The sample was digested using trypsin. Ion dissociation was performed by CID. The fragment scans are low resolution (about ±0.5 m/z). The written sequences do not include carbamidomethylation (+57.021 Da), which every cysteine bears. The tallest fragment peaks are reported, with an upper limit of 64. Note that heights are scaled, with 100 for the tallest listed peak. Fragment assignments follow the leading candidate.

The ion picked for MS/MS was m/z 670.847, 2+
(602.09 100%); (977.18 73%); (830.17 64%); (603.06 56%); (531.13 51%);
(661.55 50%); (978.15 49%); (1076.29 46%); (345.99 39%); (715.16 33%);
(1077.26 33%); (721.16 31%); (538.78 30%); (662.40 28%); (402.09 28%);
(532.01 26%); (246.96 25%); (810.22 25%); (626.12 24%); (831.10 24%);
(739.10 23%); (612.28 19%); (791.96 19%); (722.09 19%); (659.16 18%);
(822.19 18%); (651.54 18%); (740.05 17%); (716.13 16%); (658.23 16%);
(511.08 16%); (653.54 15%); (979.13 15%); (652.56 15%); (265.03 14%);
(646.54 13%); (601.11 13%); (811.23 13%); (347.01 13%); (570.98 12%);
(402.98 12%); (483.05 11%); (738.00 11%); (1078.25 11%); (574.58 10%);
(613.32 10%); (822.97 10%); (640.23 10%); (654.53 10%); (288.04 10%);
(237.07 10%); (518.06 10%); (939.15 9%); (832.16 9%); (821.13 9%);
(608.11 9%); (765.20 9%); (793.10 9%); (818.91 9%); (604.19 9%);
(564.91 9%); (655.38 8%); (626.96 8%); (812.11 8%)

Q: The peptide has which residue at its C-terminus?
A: Arginine, i.e. R.

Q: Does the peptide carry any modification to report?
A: No reportable modification.

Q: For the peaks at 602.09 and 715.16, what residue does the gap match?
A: Measured gap 113.07 versus residue mass 113.08: a match to leucine or isoleucine (L/I).

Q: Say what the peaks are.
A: 288.04 y2; 402.09 y3; 531.13 y4; 602.09 y5; 715.16 y6; 830.17 y7; 977.18 y8; 1076.29 y9; 538.78 y9^2; 265.03 b2; 511.08 b4; 626.12 b5; 739.10 b6; 810.22 b7; 939.15 b8; 246.96 b2-H2O; 345.99 b3-H2O; 608.11 b5-H2O; 721.16 b6-H2O; 483.05 a4; 661.55 precursor-H2O^2; 626.96 b5+i; 716.13 y6+i; 722.09 b6-H2O+i; 811.23 b7+i; 831.10 y7+i; 978.15 y8+i; 1077.26 y9+i

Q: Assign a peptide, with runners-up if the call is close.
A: {"YTVFDIAENLR": 0.99}

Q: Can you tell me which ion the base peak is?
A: The ion at m/z 602.09 is y5, corresponding to the last 5 residues (AENLR), charge 1+.

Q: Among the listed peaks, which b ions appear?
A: b2, b4, b5, b6, b7 and b8.